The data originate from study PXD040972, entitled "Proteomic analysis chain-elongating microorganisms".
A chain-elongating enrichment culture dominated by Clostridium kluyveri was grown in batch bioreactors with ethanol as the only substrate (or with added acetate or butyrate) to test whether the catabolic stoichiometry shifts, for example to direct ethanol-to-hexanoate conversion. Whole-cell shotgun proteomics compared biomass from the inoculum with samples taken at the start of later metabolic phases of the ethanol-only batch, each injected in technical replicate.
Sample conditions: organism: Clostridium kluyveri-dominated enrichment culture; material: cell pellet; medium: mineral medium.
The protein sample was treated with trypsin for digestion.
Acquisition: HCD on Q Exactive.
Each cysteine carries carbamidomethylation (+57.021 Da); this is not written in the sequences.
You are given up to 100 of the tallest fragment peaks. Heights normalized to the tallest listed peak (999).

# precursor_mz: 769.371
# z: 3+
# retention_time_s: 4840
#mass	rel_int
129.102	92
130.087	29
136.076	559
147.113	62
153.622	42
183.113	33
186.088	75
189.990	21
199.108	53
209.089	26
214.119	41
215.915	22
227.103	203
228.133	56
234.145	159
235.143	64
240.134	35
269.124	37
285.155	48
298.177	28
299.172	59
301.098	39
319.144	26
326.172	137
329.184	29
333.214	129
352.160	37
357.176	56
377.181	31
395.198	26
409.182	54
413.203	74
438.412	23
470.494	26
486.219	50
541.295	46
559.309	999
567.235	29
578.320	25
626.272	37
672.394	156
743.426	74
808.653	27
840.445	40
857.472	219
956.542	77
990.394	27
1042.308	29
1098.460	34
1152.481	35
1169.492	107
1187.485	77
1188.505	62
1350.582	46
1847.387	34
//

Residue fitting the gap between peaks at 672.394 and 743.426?
The gap is 71.032, which matches alanine (A), residue mass 71.037.

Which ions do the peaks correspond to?
y1 (147.11), y2 (234.15), y3 (333.21), y5 (559.31), y6 (672.39), y7 (743.43), y8 (857.47), y9 (956.54), b3 (228.13), b4 (357.18), b5 (486.22), b14 (1187.49), y1-H2O (129.10), y1-NH3 (130.09), y5-H2O (541.30), y8-NH3 (840.45), b13-H2O (1098.46), b14-H2O (1169.49), a4 (329.18), internal NA (186.09), internal PE-CO (199.11), internal VN (214.12), internal PE (227.10), internal GPGG (269.12), internal VNA (285.16), internal NAI (299.17), internal PEV (326.17), internal YVN (377.18), internal PEVS (413.20), imm. Y (136.08)

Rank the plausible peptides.
AGVEEGM[Oxidation]GPGGGTAYVNAIPEVSK (95%)

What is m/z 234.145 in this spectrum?
The ion y2 gives the peak at m/z 234.145; it corresponds to the last 2 residues (SK), charge 1+.

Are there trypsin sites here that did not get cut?
Zero.